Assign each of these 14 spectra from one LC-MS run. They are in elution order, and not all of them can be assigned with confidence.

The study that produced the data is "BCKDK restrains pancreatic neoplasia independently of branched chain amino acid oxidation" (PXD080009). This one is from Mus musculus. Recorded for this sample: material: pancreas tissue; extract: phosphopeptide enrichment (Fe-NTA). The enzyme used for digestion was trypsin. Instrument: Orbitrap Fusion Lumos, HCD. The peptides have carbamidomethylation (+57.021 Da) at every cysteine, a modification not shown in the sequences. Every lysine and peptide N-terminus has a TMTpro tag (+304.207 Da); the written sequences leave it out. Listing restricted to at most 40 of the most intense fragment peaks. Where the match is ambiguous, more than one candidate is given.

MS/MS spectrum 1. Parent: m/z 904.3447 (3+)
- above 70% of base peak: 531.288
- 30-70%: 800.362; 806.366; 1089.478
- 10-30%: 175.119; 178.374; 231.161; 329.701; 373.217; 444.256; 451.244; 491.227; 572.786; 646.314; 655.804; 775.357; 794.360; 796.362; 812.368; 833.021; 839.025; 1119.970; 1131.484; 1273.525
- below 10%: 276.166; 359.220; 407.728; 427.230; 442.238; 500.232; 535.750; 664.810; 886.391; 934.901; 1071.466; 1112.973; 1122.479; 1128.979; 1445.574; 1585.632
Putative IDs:
- RQS[+79.9663]SSS[+79.9663]AGDS[+79.9663]DGEQEDSPATR | 50%
- RQS[+79.9663]SS[+79.9663]SAGDS[+79.9663]DGEQEDSPATR | 30%
- RQS[+79.9663]S[+79.9663]SSAGDS[+79.9663]DGEQEDSPATR | 5%
Labelled peaks (best match): 175.119 y(1) | 231.161 b(1)^2+ | 276.166 y(2) | 329.701 b(3)-H3PO4^2+ | 373.217 b(4)-H3PO4^2+ | 427.230 y(4)-NH3 | 444.256 y(4) | 500.232 b(6)-H3PO4^2+ | 531.288 y(5) | 535.750 b(7)-H3PO4^2+ | 646.314 y(6) | 775.357 y(7) | 886.391 y(8)-NH3 | 1071.466 y(10)-H2O | 1089.478 y(10) | 1273.525 y(12)-H3PO4 | 1445.574 y(14)-H3PO4

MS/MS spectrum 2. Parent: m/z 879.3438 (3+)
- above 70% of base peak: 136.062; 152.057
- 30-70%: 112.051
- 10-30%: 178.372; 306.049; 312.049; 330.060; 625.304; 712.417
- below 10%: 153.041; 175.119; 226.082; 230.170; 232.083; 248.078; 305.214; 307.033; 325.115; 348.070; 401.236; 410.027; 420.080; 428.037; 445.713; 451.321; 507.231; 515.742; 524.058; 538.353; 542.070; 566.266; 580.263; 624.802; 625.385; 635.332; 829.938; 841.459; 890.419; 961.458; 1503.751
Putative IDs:
- TDNAS[+79.9663]DAS[+79.9663]ESS[+79.9663]DAESSSK | 30%
- TDNAS[+79.9663]DAS[+79.9663]ES[+79.9663]SDAESSSK | 30%
- TDNAS[+79.9663]DASES[+79.9663]S[+79.9663]DAESSSK | 25%
Labelled peaks (best match): 305.214 tag ion | 451.321 y(1) | 538.353 y(2) | 625.385 y(3) | 635.332 b(3) | 712.417 y(4) | 841.459 y(5) | 890.419 b(6)-H3PO4 | 961.458 b(7)-H3PO4

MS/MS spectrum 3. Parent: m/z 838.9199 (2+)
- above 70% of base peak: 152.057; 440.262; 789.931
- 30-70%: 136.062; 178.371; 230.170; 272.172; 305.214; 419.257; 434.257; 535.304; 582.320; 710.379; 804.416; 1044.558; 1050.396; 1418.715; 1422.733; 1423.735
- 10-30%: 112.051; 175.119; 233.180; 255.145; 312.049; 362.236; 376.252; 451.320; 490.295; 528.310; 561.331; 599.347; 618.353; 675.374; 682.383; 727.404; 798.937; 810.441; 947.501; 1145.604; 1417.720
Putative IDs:
- ETPPGGNLS[+79.9663]PAPR | 80%
Labelled peaks: 175.119 y(1) | 255.145 y(2)-NH3 | 272.172 y(2) | 305.214 tag ion | 434.257 b(1) | 440.262 y(4) | 535.304 b(2) | 789.931 prec-H3PO4^2+ | 947.501 y(10)-H3PO4 | 1044.558 y(11)-H3PO4 | 1145.604 y(12)-H3PO4

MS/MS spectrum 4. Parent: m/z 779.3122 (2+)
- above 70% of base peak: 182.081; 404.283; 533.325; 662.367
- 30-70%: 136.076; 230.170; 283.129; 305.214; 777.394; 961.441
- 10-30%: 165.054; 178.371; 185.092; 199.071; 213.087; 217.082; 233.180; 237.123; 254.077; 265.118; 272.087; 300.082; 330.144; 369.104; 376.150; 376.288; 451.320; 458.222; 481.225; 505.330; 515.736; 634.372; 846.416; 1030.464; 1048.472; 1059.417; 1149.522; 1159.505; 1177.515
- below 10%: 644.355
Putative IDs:
- VEEDS[+79.9663]DSETY | 99%
Elemental formula: C55[13C]7H94N11[15N]2O31P
Calculated monoisotopic mass: 1556.6092 Da
Peptide ends: one end was not made by the enzyme
Labelled peaks: 136.076 imm(Y) | 182.081 y(1) | 199.071 internal SE-H2O | 217.082 internal SE | 265.118 y(2)-H2O | 283.129 y(2) | 305.214 tag ion | 376.288 a(1) | 404.283 b(1) | 505.330 a(2) | 533.325 b(2) | 634.372 a(3) | 644.355 b(3)-H2O | 662.367 b(3) | 777.394 b(4) | 846.416 b(5)-H3PO4 | 961.441 b(6)-H3PO4 | 1048.472 b(7)-H3PO4 | 1059.417 b(6) | 1177.515 b(8)-H3PO4

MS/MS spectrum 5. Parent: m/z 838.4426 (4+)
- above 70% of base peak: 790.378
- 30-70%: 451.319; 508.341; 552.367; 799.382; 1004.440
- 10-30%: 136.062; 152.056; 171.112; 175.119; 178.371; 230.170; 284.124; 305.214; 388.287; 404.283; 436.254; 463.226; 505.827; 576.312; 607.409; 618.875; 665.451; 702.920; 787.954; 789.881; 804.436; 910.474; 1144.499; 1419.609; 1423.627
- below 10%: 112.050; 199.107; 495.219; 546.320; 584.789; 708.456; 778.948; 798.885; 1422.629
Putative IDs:
- SSVKPEPAST[+79.9663]PPQGSMANSTTVGK | 55%
- SSVKPEPAS[+79.9663]TPPQGSMANSTTVGK | 25%
Labelled peaks (best match): 305.214 tag ion | 451.319 y(1) | 505.827 b(4)^2+ | 508.341 y(2) | 607.409 y(3) | 618.875 b(6)^2+ | 702.920 b(8)^2+ | 708.456 y(4) | 787.954 b(10)-H3PO4^2+

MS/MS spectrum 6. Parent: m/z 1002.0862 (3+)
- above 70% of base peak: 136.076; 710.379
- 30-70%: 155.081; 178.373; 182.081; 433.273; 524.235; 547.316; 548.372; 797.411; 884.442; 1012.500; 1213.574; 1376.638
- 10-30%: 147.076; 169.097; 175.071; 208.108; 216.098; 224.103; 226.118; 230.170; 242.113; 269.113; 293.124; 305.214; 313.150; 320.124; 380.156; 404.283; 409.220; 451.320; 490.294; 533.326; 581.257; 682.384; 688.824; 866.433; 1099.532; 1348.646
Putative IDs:
- QGGYSSQSNYSS[+79.9663]PGSSQSYSGPASSY | 65%
- QGGYSSQSNYSSPGSSQS[+79.9663]YSGPASSY | 10%
- QGGYSSQSNYSSPGSS[+79.9663]QSYSGPASSY | 5%
- QGGYSSQSNYSSPGS[+79.9663]SQSYSGPASSY | 5%
Labelled peaks (best match): 136.076 imm(Y) | 147.076 internal SS-CO | 155.081 internal PG | 169.097 internal PA | 175.071 internal SS | 182.081 y(1) | 216.098 internal SQ | 224.103 internal PGS-H2O | 226.118 internal GPA | 242.113 internal PGS | 269.113 y(2) | 305.214 tag ion | 313.150 internal SGPA | 433.273 b(1) | 490.294 b(2) | 524.235 y(5) | 547.316 b(3) | 581.257 y(6) | 682.384 a(4) | 710.379 b(4) | 797.411 b(5) | 866.433 b(6)-H2O | 884.442 b(6) | 1012.500 b(7) | 1099.532 b(8) | 1213.574 b(9) | 1348.646 a(10) | 1376.638 b(10)

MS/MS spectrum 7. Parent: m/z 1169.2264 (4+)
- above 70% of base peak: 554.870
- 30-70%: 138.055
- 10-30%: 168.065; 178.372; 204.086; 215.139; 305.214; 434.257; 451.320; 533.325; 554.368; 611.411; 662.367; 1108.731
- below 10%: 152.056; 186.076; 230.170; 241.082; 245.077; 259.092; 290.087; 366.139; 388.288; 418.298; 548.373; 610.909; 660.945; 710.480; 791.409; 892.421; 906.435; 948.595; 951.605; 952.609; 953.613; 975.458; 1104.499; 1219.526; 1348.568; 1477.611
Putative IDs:
- EVEEDS[+79.9663]EDEEMS[+79.9663]EDEDDS[+79.9663]S[+79.9663]GEEEVVIPQKK | 98%
Elemental formula: C161[13C]21H292N36[15N]6O89P4S
Calculated monoisotopic mass: 4672.8812 Da
Labelled peaks: 241.082 internal EE-H2O | 245.077 internal ED | 259.092 internal EE | 305.214 tag ion | 434.257 b(1) | 451.320 y(1) | 533.325 b(2) | 554.870 y(4)^2+ | 611.411 y(5)^2+ | 660.945 y(6)^2+ | 662.367 b(3) | 710.480 y(7)^2+ | 791.409 b(4) | 906.435 b(5) | 975.458 b(6)-H3PO4 | 1104.499 b(7)-H3PO4 | 1108.731 y(4) | 1219.526 b(8)-H3PO4 | 1348.568 b(9)-H3PO4 | 1477.611 b(10)-H3PO4

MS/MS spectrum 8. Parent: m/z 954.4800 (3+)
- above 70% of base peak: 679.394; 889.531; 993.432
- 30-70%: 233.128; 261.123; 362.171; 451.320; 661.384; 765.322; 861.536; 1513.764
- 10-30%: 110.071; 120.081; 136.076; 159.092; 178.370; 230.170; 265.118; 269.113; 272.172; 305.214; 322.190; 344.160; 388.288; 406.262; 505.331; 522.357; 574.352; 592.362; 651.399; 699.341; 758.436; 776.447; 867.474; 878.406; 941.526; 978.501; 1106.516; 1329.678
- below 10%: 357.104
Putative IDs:
- TVSSPIPYTPSPSSSRPIS[+79.9663]PGLSY | 55%
- TVSSPIPYTPSPSSS[+79.9663]RPISPGLSY | 10%
- TVSSPIPYTPSPSS[+79.9663]SRPISPGLSY | 10%
- TVSSPIPYTPS[+79.9663]PSSSRPISPGLSY | 10%
Labelled peaks (best match): 136.076 imm(Y) | 233.128 internal PY-CO | 261.123 internal PY | 265.118 internal YT | 269.113 y(2) | 305.214 tag ion | 344.160 internal PYT-H2O | 362.171 internal PYT | 406.262 b(1) | 505.331 b(2) | 574.352 b(3)-H2O | 592.362 b(3) | 651.399 a(4) | 661.384 b(4)-H2O | 679.394 b(4) | 758.436 b(5)-H2O | 776.447 b(5) | 861.536 a(6) | 889.531 b(6) | 1329.678 y(13)-H3PO4 | 1513.764 y(15)-H3PO4

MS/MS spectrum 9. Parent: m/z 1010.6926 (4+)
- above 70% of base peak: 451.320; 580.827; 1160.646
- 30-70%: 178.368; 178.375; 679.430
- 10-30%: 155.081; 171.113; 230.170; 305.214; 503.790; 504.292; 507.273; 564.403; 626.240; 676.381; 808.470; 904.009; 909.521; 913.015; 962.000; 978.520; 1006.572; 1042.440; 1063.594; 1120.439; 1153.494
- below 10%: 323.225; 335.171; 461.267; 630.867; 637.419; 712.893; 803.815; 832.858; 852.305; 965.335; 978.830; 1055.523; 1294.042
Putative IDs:
- SDS[+79.9663]RAS[+79.9663]NS[+79.9663]PEQSSCLEGLDSEVPGPTEDLK | 65%
Labelled peaks: 155.081 internal PG | 171.113 internal GL | 305.214 tag ion | 451.320 y(1) | 503.790 y(6)^2+ | 507.273 b(2) | 564.403 y(2) | 580.827 y(8)^2+ | 626.240 b(8)-H3PO4^2+ | 679.430 y(3) | 808.470 y(4) | 852.305 b(11)^2+ | 909.521 y(5) | 1006.572 y(6) | 1063.594 y(7) | 1160.646 y(8)

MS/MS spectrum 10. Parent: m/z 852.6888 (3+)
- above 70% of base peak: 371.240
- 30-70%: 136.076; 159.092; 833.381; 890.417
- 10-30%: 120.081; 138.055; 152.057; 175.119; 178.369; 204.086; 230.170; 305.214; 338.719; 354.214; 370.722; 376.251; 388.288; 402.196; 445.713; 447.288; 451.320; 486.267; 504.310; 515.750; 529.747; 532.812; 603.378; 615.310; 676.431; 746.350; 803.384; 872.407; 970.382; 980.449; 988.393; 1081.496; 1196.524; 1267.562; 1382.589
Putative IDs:
- AAGDS[+79.9663]DSWDADTFSMEDPVR | 98%
Elemental formula: C98[13C]7H156N25[15N]2O43PS
Calculated monoisotopic mass: 2555.0484 Da
Peptide ends: one end was not made by the enzyme
Labelled peaks: 120.081 imm(F) | 159.092 imm(W) | 175.119 y(1) | 305.214 tag ion | 354.214 y(3)-NH3 | 371.240 y(3) | 376.251 b(1) | 447.288 b(2) | 486.267 y(4) | 504.310 b(3) | 615.310 y(5) | 746.350 y(6) | 803.384 b(6)-H3PO4 | 833.381 y(7) | 890.417 b(7)-H3PO4 | 970.382 b(7)-H2O | 980.449 y(8) | 988.393 b(7) | 1081.496 y(9) | 1196.524 y(10) | 1267.562 y(11) | 1382.589 y(12)

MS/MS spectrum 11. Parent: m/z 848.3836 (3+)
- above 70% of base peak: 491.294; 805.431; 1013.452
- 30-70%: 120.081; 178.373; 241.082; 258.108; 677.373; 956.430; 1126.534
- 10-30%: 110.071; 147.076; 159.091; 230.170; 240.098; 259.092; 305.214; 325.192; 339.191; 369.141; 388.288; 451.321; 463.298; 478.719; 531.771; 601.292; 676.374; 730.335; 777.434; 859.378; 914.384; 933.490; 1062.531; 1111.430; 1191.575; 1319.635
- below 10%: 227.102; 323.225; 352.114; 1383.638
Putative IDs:
- WWQQEEQLGPEES[+79.9663]REEV | 99%
Elemental formula: C102[13C]7H161N26[15N]2O40P
Calculated monoisotopic mass: 2542.1338 Da
Peptide ends: one end was not made by the enzyme
Labelled peaks: 159.091 imm(W) | 227.102 internal PE | 240.098 internal QE-H2O | 241.082 internal EE-H2O | 258.108 internal QE | 259.092 internal EE | 305.214 tag ion | 463.298 a(1) | 478.719 y(8)-H3PO4^2+ | 491.294 b(1) | 601.292 y(5)-H3PO4 | 677.373 b(2) | 730.335 y(6)-H3PO4 | 777.434 a(3) | 805.431 b(3) | 859.378 y(7)-H3PO4 | 933.490 b(4) | 956.430 y(8)-H3PO4 | 1013.452 y(9)-H3PO4 | 1062.531 b(5) | 1111.430 y(9) | 1126.534 y(10)-H3PO4 | 1191.575 b(6) | 1319.635 b(7) | 1383.638 y(12)-H3PO4

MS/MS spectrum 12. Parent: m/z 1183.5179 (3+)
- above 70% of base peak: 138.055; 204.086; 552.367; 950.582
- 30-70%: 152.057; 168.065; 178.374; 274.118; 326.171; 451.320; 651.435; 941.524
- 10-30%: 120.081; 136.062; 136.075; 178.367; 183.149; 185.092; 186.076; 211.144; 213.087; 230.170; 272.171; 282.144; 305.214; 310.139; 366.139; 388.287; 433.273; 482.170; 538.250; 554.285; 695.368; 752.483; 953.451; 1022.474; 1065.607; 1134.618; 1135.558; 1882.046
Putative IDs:
- QFDEES[+79.9663]LES[+79.9663]FS[+79.9663]SMPDPIDPTTVTK | 35%
- QFDEES[+79.9663]LES[+79.9663]FSS[+79.9663]MPDPIDPTTVTK | 35%
- QFDEES[+79.9663]LESFS[+79.9663]S[+79.9663]MPDPIDPTTVTK | 15%
Labelled peaks (best match): 120.081 imm(F) | 305.214 tag ion | 310.139 internal PDP | 326.171 internal DPI | 433.273 b(1) | 451.320 y(1) | 538.250 internal PDPID | 552.367 y(2) | 651.435 y(3) | 695.368 b(3) | 752.483 y(4) | 950.582 y(6) | 953.451 b(5) | 1022.474 b(6)-H3PO4 | 1065.607 y(7) | 1135.558 b(7)-H3PO4

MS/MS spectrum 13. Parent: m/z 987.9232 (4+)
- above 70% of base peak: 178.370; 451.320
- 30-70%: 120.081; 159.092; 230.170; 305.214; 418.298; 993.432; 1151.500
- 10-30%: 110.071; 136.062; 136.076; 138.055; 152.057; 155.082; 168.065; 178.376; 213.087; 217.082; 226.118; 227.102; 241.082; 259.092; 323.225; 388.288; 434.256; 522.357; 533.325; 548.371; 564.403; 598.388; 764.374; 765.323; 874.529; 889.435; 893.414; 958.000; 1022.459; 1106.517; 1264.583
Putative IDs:
- SQEDEEEISTS[+79.9663]PGVSEFVSDAFDTCSLNQEDL | 25%
- SQEDEEEISTSPGVSEFVSDAFDTCS[+79.9663]LNQEDL | 10%
- SQEDEEEISTSPGVSEFVS[+79.9663]DAFDTCSLNQEDL | 5%
- SQEDEEEISTSPGVS[+79.9663]EFVSDAFDTCSLNQEDL | 5%
Labelled peaks (best match): 120.081 imm(F) | 305.214 tag ion | 764.374 b(4) | 893.414 b(5) | 1022.459 b(6) | 1151.500 b(7) | 1264.583 b(8)

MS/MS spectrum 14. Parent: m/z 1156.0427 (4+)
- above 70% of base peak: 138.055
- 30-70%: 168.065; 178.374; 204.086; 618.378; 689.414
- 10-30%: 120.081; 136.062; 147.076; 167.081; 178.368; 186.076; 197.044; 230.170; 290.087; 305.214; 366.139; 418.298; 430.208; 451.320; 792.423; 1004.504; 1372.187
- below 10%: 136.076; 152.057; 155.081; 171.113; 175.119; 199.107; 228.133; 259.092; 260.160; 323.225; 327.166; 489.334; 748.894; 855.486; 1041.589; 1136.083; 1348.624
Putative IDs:
- LAEAPSPAPTPS[+79.9663]PTPLEDFGLQTSAS[+79.9663]PGRLS[+79.9663]PDFVEELR | 10%
- LAEAPSPAPT[+79.9663]PSPTPLEDFGLQTSAS[+79.9663]PGRLS[+79.9663]PDFVEELR | 5%
- LAEAPSPAPT[+79.9663]PS[+79.9663]PTPLEDFGLQTSASPGRLS[+79.9663]PDFVEELR | 5%
- LAEAPSPAPTPSPT[+79.9663]PLEDFGLQTSAS[+79.9663]PGRLS[+79.9663]PDFVEELR | 5%
Labelled peaks (best match): 120.081 imm(F) | 175.119 y(1) | 305.214 tag ion | 418.298 b(1) | 489.334 b(2) | 618.378 b(3) | 689.414 b(4) | 748.894 y(13)-H3PO4^2+ | 792.423 y(6) | 855.486 b(6)-H2O | 1004.504 y(8) | 1041.589 b(8)